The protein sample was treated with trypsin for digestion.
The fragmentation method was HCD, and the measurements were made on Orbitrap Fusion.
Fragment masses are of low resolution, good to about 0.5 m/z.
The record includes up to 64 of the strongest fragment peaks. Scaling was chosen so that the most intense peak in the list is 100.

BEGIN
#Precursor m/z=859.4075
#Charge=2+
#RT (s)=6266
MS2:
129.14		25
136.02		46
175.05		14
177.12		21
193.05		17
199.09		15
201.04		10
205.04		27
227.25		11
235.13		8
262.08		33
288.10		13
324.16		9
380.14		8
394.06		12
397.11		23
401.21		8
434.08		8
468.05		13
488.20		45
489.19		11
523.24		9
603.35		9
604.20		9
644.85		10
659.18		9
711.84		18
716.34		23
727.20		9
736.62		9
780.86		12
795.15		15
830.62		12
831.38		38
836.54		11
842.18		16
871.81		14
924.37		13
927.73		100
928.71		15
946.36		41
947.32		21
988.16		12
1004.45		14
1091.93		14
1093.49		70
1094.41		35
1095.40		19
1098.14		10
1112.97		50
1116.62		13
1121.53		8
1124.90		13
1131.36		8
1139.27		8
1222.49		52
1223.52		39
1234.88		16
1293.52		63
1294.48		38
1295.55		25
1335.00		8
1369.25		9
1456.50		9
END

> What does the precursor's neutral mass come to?
Applying (m/z − 1.00728) × 2 yields 1716.800 Da.

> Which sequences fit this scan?
GFGYAEFDDLDSLLR
Estimated confidence: 0.99
Alternatives: none

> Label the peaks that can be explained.
1093.49 -> y9+ | 1293.52 -> y11+ | 1222.49 -> y10+ | 136.02 -> imm Y | 488.20 -> y4+ | 946.36 -> y8+ | 1223.52 -> y10+ isotope | 831.38 -> y7+ | 1294.48 -> y11+ isotope | 1094.41 -> y9+ isotope | 262.08 -> b3+ | 205.04 -> b2+ | 397.11 -> a4+ | 716.34 -> y6+ | 947.32 -> y8+ isotope | 177.12 -> a2+ | 175.05 -> y1+ | 468.05 -> a5+ | 288.10 -> y2+ | 489.19 -> y4+ isotope | 603.35 -> y5+ | 1456.50 -> y12+ | 401.21 -> y3+